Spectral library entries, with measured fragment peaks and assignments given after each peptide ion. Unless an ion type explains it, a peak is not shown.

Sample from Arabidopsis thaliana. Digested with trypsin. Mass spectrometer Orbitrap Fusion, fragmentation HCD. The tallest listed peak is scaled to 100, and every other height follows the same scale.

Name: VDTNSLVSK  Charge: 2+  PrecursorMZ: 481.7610
{84.081, 12} (Imm-K-NH3)
{86.096, 17} (Imm-L/I)
{129.102, 22} (y1-H2O)
{130.086, 14} (y1-NH3)
{147.113, 26} (y1)
{187.108, 71} (a2)
{189.087, 6} (int. DT-CO)
{199.071, 9} (int. DT-H2O)
{215.103, 65} (b2)
{215.138, 6} (y4-NH3^2+)
{216.098, 46} (int. TN)
{216.135, 11} (y2-H2O)
{217.083, 5} (int. DT)
{234.145, 59} (y2)
{285.119, 11} (int. TNS-H2O)
{297.158, 5} (int. NSL-H2O)
{303.131, 14} (int. TNS)
{315.165, 9} (int. NSL)
{316.151, 7} (b3)
{333.214, 43} (y3)
{416.215, 16} (int. TNSL)
{418.154, 9} (int. DTNS)
{423.219, 14} (y8-H2O^2+)
{446.298, 17} (y4)
{472.757, 9} (precursor-H2O^2+)
{533.330, 40} (y5)
{612.297, 17} (b6-H2O)
{647.372, 26} (y6)
{730.414, 26} (y7-H2O)
{748.419, 85} (y7)
{845.436, 30} (y8-H2O)
{846.421, 10} (y8-NH3)
{863.447, 100} (y8)
How sure: 0.99

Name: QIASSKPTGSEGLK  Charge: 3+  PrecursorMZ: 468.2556
{101.071, 2} (a1)
{129.102, 78} (y1-H2O)
{130.086, 10} (y1-NH3)
{131.081, 4} (int. AS-CO)
{147.113, 12} (y1)
{159.076, 3} (int. AS)
{171.113, 5} (int. GL)
{198.124, 9} (int. SK-H2O)
{199.108, 4} (int. PT)
{214.155, 26} (a2)
{216.134, 24} (int. SK)
{224.139, 13} (b2-H2O)
{225.123, 6} (b2-NH3)
{242.150, 3} (b2)
{285.156, 2} (int. SSK-H2O)
{295.176, 9} (b3-H2O)
{296.160, 4} (b3-NH3)
{303.166, 3} (int. SSK)
{317.218, 11} (y3)
{347.696, 2} (b7-H2O^2+)
{364.198, 3} (y11^3+)
{382.208, 6} (b4-H2O)
{394.711, 22} (y8^2+)
{446.259, 4} (y4)
{450.245, 3} (y9-NH3^2+)
{458.758, 8} (y9^2+)
{462.252, 12} (precursor-H2O^3+)
{472.203, 4} (int. PTGSE)
{502.273, 4} (y10^2+)
{529.225, 3} (int. PTGSEG)
{533.291, 3} (y5)
{536.784, 3} (y11-H2O^2+)
{545.790, 14} (y11^2+)
{563.282, 3} (b12-H2O^2+)
{572.303, 9} (y6-H2O)
{581.309, 26} (y12^2+)
{590.314, 19} (y6)
{597.334, 9} (b6-H2O)
{673.350, 2} (y7-H2O)
{691.360, 26} (y7)
{770.403, 12} (y8-H2O)
{788.413, 100} (y8)
{916.504, 3} (y9)
{1003.533, 3} (y10)
How sure: 0.99

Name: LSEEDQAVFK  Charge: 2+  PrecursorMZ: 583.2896
{84.044, 6} (Imm-E-H2O)
{84.080, 5} (Imm-K-NH3)
{86.096, 89} (Imm-L/I)
{102.055, 17} (Imm-E)
{120.081, 8} (Imm-F)
{129.102, 13} (y1-H2O)
{130.086, 10} (y1-NH3)
{147.112, 27} (y1)
{173.128, 65} (a2)
{183.112, 21} (b2-H2O)
{189.087, 19} (int. SE-CO)
{199.071, 10} (int. SE-H2O)
{201.123, 41} (b2)
{217.081, 21} (int. SE)
{231.097, 4} (int. EE-CO)
{241.081, 7} (int. EE-H2O)
{244.092, 11} (int. DQ)
{259.092, 6} (int. EE)
{276.170, 6} (y2-H2O)
{294.181, 69} (y2)
{299.171, 4} (int. QAV)
{312.155, 16} (b3-H2O)
{315.129, 14} (int. DQA)
{346.124, 8} (int. SEE)
{355.124, 10} (int. EDQ-H2O)
{373.135, 9} (int. EDQ)
{393.249, 31} (y3)
{414.197, 10} (int. DQAV)
{444.172, 14} (int. EDQA)
{461.151, 5} (int. SEED)
{464.286, 29} (y4)
{575.318, 13} (y5-NH3)
{592.344, 30} (y5)
{707.370, 48} (y6)
{818.401, 10} (y7-H2O)
{836.411, 72} (y7)
{947.442, 14} (y8-H2O)
{965.452, 75} (y8)
{1034.474, 13} (y9-H2O)
{1052.484, 100} (y9)
How sure: 0.99